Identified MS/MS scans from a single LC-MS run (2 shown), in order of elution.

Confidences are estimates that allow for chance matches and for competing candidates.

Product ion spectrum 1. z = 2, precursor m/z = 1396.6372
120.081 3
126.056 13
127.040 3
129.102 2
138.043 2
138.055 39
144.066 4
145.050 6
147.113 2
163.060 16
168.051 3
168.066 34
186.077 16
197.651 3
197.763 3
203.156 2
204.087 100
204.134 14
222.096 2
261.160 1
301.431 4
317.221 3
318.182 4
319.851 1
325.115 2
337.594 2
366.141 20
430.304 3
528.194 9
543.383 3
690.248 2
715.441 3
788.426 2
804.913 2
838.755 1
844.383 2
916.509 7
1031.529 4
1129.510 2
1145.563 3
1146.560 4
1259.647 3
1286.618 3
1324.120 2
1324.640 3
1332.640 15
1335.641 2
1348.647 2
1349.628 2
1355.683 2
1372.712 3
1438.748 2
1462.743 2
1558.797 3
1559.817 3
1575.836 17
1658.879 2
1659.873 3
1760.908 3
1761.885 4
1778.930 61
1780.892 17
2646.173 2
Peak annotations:
mz,ion
147.113,y1+ +K
204.134,y2+ +G
317.221,y3+ +I
430.304,y4+ +L
543.383,y5+ +I
715.441,y7+ +GD
916.509,y9+ +SN
1031.529,y10+ +D
1145.563,y11+ +N
318.182,b3+ +GIF
1146.560,b11+
1259.647,b12+ +L
1372.712,b13+ +I
129.102,y1-H2O+
844.383,b8-NH3+
1129.510,b11-NH3+
1355.683,b13-NH3+
138.055,HexNAc fragment
144.066,HexNAc fragment
168.066,HexNAc-2H2O
186.077,HexNAc-H2O
204.087,HexNAc
366.141,HexHexNAc
528.194,Hex2HexNAc
788.426,Y0++
1575.836,Y0+
1778.930,Y1+
261.160,int. IF
120.081,imm. F
Assignment: GIFIN[+1216.4229]DSNGDILIGK
Posterior probability: 0.90
Close rivals: -
Calculated monoisotopic mass: 2791.2533 Da | Precursor neutral mass: 2791.260 Da

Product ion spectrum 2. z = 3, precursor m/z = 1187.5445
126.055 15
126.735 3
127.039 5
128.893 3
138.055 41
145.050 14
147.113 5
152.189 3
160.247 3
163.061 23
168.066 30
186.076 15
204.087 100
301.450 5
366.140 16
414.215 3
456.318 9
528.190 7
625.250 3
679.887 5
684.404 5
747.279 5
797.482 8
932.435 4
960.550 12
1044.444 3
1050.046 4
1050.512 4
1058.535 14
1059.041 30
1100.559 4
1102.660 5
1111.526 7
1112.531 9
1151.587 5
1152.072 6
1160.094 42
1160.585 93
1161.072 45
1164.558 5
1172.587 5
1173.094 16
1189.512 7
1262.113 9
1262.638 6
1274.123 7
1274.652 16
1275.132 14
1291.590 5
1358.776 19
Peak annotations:
mz,ion
147.113,y1+ +K
456.318,y4+ +PLV
684.404,y6+ +NN
797.482,y7+ +L
960.550,y8+ +Y
1358.776,y12+
679.887,y12++
1058.535,y19++
138.055,HexNAc fragment
168.066,HexNAc-2H2O
186.076,HexNAc-H2O
204.087,HexNAc
366.140,HexHexNAc
528.190,Hex2HexNAc
1172.587,Y0++
1274.123,Y1++
1059.041,y19++ iso1
Assignment: LDPPC[+57.0215]TN[+1216.4229]STPSTLYLNNPLVK
Posterior probability: 0.90
Close rivals: -
Calculated monoisotopic mass: 3559.6009 Da | Precursor neutral mass: 3559.612 Da

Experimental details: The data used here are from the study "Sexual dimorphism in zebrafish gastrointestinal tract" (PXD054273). The sample material stems from Danio rerio. The sample: material: gastrointestinal tract. The digesting enzyme was trypsin. Spectra were recorded on Q Exactive HF using HCD fragmentation.